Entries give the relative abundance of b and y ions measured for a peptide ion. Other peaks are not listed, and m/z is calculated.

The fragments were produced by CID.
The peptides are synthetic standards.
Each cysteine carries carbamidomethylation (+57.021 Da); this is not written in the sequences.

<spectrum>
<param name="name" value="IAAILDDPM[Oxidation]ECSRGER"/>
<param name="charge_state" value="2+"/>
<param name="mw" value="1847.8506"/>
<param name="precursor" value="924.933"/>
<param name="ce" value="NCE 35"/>
<productMz>304.162 361.183 369.250 482.334 517.284 569.242 597.361 604.316 626.756 684.269 712.388 740.811 764.347 797.353 809.440 832.872 837.877 868.391 893.389 956.476 1040.425 1085.518 1137.478 1245.549 1252.505 1332.581 1367.531 1480.615 1488.682 1545.704 1674.746</productMz>
<I>1 6 16 10 2 286 12 3 99 10 86 6 20 4 5 8 14 12 999 2 2 7 162 1 7 4 2 1 3 1 15</I>
<label>"y2" "y3" "b4" "b5" "y4" "y9++" "b6" "y5" "y10++" "y11++" "b7" "y12++" "y6" "y13++" "b8" "y14++" "b15++" "y15++" "y7" "b9" "y8" "b10" "y9" "b11" "y10" "b12" "y11" "y12" "b13" "b14" "b15"</label>
</spectrum>

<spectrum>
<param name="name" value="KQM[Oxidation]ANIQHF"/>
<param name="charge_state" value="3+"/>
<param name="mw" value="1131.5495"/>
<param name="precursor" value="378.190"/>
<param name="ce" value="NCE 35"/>
<productMz>129.084 166.086 202.602 216.106 238.120 257.161 272.648 295.142 303.145 329.669 351.684 365.188 404.196 415.713 431.204 438.705 475.233 484.243 502.735 544.288 589.276 658.331 702.360 729.368 830.419</productMz>
<I>53 223 60 9 54 18 263 296 232 351 392 39 97 41 575 25 160 999 45 231 186 58 10 1 1</I>
<label>"b2++" "y1" "b3++" "y3++" "b4++" "b2" "y4++" "b5++" "y2" "y5++" "b6++" "y6++" "b3" "b7++" "y3" "y7++" "b4" "b8++" "y8++" "y4" "b5" "y5" "b6" "y6" "b7"</label>
</spectrum>

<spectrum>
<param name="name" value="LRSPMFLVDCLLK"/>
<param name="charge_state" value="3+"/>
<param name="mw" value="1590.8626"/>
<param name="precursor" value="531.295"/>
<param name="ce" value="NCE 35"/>
<productMz>179.116 187.144 260.197 267.159 270.192 293.163 324.673 357.224 366.697 373.281 374.207 423.239 430.749 454.277 472.773 504.283 533.312 569.804 585.318 610.302 618.330 648.339 666.844 723.386 732.386 747.407 845.470 860.491 944.539 1007.559 1219.596</productMz>
<I>5 5 87 35 25 23 24 53 189 27 364 999 437 60 712 323 2 7 177 66 34 821 157 897 382 889 220 179 6 19 1</I>
<label>"b3++" "y3++" "y2" "y4++" "b2" "b5++" "y5++" "b3" "b6++" "y3" "y6++" "b7++" "y7++" "b4" "b8++" "y8++" "y4" "y9++" "b5" "b10++" "y10++" "y5" "b11++" "b12++" "b6" "y6" "b7" "y7" "b8" "y8" "b10"</label>
</spectrum>

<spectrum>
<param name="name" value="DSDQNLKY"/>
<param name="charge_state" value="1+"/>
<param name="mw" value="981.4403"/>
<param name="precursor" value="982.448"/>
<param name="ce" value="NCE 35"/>
<productMz>310.176 318.093 423.260 446.152 537.303 560.195 665.362 673.279 780.389 801.374 867.421</productMz>
<I>45 16 54 55 79 215 195 999 78 51 454</I>
<label>"y2" "b3" "y3" "b4" "y4" "b5" "y5" "b6" "y6" "b7" "y7"</label>
</spectrum>

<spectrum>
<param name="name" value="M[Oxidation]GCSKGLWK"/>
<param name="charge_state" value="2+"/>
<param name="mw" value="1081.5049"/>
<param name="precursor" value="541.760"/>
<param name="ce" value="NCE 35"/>
<productMz>205.064 252.152 316.200 319.125 333.192 365.095 439.731 446.276 452.127 468.242 468.707 503.298 580.222 631.393 637.243 718.425 750.327 878.455 935.477 936.407</productMz>
<I>100 6 133 16 793 297 398 209 113 392 392 928 113 237 94 641 873 281 309 999</I>
<label>"b2" "y4++" "y5++" "b6++" "y2" "b3" "y7++" "y3" "b4" "y8++" "b8++" "y4" "b5" "y5" "b6" "y6" "b7" "y7" "y8" "b8"</label>
</spectrum>

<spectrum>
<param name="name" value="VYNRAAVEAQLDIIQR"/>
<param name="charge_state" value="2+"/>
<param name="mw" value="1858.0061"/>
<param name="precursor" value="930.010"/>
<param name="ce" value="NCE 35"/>
<productMz>263.139 303.178 377.182 416.262 452.238 487.756 529.346 533.283 543.301 551.786 604.320 608.328 628.354 644.373 665.841 675.357 722.383 741.923 757.457 774.426 778.925 798.944 880.476 885.515 903.468 956.552 974.505 1085.595 1102.564 1184.663 1215.648 1255.700 1326.738 1330.675 1443.759 1482.839 1556.843 1684.902</productMz>
<I>1 12 5 35 7 15 605 70 15 13 25 13 11 52 27 48 18 26 90 117 14 69 46 115 307 330 53 160 63 104 69 127 217 999 72 5 60 134</I>
<label>"b2" "y2" "b3" "y3" "b8++" "b9++" "y4" "b4" "y9++" "b10++" "b5" "b11++" "y11++" "y5" "b12++" "b6" "b13++" "y13++" "y6" "b7" "b14++" "y14++" "y15++" "y7" "b8" "y8" "b9" "y9" "b10" "y10" "b11" "y11" "y12" "b12" "b13" "y13" "b14" "b15"</label>
</spectrum>

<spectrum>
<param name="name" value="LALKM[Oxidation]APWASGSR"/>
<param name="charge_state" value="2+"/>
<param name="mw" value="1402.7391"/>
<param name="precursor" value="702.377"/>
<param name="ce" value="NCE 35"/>
<productMz>262.151 298.213 319.172 332.164 371.220 380.690 406.204 416.209 426.307 464.260 477.242 489.727 543.294 553.774 573.343 610.316 615.321 644.380 645.835 663.321 741.433 760.374 831.411 927.512 978.446 998.549 1085.581 1106.541 1142.603 1219.625 1229.635 1290.662</productMz>
<I>8 53 37 10 17 6 106 3 99 1 88 14 1 436 159 595 16 246 220 43 18 971 785 39 999 57 25 117 8 24 18 8</I>
<label>"y2" "b3" "y3" "y6++" "b7++" "y7++" "y4" "y8++" "b4" "b8++" "y5" "y9++" "b10++" "y10++" "b5" "y11++" "b12++" "b6" "y12++" "y6" "b7" "y7" "y8" "b8" "y9" "b9" "b10" "y10" "b11" "y11" "b12" "y12"</label>
</spectrum>

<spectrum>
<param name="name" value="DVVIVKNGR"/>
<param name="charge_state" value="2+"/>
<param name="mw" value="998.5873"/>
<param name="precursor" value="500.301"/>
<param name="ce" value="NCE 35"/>
<productMz>175.119 215.103 232.140 237.643 287.177 314.171 343.719 346.183 384.734 393.253 413.245 427.255 442.787 474.278 526.324 573.347 654.419 686.431 768.461 785.499 825.483 884.568</productMz>
<I>20 384 26 16 56 512 328 280 21 999 26 265 217 618 63 913 3 649 15 192 7 1</I>
<label>"y1" "b2" "y2" "y4++" "y5++" "b3" "y6++" "y3" "b7++" "y7++" "b8++" "b4" "y8++" "y4" "b5" "y5" "b6" "y6" "b7" "y7" "b8" "y8"</label>
</spectrum>